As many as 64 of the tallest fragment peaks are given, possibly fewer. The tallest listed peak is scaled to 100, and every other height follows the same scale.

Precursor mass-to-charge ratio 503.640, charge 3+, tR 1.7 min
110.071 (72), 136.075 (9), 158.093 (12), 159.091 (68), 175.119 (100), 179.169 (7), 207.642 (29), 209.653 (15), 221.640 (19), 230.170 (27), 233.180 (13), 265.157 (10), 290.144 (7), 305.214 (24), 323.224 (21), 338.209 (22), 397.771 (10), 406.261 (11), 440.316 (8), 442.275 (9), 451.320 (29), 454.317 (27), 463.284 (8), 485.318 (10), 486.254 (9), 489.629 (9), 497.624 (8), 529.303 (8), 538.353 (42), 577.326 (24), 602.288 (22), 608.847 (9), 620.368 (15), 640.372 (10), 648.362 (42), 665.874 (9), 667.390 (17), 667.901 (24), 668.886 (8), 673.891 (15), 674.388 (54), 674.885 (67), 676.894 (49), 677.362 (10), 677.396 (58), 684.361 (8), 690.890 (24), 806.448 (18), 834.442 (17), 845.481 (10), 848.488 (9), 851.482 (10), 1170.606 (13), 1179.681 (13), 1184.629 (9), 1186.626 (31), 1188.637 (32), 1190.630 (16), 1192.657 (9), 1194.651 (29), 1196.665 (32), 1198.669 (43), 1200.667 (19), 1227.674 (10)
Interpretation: [TMTpro]-GK[TMTpro]LPAGSDR, secure
Formula: C53[13C]14H115N15[15N]4O19
Calculated monoisotopic mass: 1507.8968 Da
Explained intensity: 19%
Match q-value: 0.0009
Protein: Laminin subunit alpha-1 (LAMA1, P25391)
Location: 1383-1391
Measured neutral mass: 1507.898 Da
Identified fragments:
- y1, 175.119
- y2, 290.144
- y6, 602.288
- b2(2+), 397.771
- b3(2+), 454.317
- b5(2+), 538.353
- b8(2+), 667.901
- y1-NH3, 158.093
- intact tag, 305.214

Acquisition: Taxon: Homo sapiens. Sample conditions: run type: fraction series; material: spinal cord tissue; extract: high-pH reversed-phase peptide fraction; fraction: 05. Proteolytic enzyme: trypsin. Fragment spectra were generated by HCD and measured on Orbitrap Astral.